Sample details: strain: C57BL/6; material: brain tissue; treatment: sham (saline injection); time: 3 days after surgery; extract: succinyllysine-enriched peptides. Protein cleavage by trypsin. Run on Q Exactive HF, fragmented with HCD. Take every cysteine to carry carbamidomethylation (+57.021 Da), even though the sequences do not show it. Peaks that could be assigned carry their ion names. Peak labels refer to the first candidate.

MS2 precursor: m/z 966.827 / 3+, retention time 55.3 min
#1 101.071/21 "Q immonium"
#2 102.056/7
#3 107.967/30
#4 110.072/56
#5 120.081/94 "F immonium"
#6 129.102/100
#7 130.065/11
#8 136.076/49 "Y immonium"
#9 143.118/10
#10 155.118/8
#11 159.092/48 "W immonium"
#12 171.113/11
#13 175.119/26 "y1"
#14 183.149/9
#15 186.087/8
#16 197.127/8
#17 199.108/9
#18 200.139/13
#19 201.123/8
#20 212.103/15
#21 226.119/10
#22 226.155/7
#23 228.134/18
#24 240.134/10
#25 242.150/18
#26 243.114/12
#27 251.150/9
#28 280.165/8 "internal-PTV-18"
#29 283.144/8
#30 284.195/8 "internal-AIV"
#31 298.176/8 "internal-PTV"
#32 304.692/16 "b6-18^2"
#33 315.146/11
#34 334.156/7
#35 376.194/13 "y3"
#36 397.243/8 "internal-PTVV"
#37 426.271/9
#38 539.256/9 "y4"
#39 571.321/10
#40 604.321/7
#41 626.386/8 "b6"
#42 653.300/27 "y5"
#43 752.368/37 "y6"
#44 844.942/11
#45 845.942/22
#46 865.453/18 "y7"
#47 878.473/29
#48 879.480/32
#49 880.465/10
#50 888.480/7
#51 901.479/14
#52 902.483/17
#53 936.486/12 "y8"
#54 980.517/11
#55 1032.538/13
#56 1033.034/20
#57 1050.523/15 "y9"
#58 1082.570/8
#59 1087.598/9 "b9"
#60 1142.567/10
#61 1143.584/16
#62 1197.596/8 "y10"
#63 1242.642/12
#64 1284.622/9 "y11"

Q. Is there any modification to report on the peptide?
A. None to report.

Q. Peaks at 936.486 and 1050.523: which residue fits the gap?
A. The gap amounts to 114.037; the matching residue is asparagine (N) at residue mass 114.043.

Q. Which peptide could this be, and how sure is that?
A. {"KTPTVVFWQWVNQSFNAIVNYSNR": "confident, 99%"}

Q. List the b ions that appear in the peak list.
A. b6 and b9.